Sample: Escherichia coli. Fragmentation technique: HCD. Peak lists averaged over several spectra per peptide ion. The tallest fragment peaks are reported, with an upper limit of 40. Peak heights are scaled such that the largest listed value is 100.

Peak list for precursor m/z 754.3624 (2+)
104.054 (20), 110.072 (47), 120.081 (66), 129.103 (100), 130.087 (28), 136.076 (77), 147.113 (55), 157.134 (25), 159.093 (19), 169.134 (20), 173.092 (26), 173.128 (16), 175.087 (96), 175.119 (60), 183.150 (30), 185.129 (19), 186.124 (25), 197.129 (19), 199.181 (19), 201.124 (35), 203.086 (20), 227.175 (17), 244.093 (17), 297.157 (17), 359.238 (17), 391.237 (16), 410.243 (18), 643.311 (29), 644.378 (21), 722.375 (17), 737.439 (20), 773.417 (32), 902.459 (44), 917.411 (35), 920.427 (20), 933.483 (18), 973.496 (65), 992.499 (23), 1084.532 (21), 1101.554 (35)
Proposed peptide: F[+15.9949]GWQAEEAVDIAR (confident, 99%)
PTMs: oxidation on F1 | Chemical formula: C67H98N18O22 | Calculated mass: 1506.7103 Da | Matched intensity: 35% | Backbone bonds with an ion: 7 of 12 | Source protein: Cysteine desulfurase IscS (iscS, P0A6B7) | Taxon: Escherichia coli
Assigned peaks:
104.054 20 ?
110.072 47 ?
120.081 66 immonium F
129.103 100 ?
130.087 28 ?
136.076 77 a1
147.113 55 ?
157.134 25 ?
159.093 19 immonium W
169.134 20 ?
173.092 26 ?
173.128 16 ?
175.087 96 ?
175.119 60 y1
183.150 30 ?
185.129 19 ?
186.124 25 ?
197.129 19 ?
199.181 19 ?
201.124 35 ?
203.086 20 ?
227.175 17 ?
244.093 17 ?
297.157 17 ?
359.238 17 y3
391.237 16 ?
410.243 18 ?
643.311 29 ?
644.378 21 y6
722.375 17 ?
737.439 20 ?
773.417 32 y7
902.459 44 y8
917.411 35 ?
920.427 20 ?
933.483 18 ?
973.496 65 y9
992.499 23 ?
1084.532 21 y10-NH3
1101.554 35 y10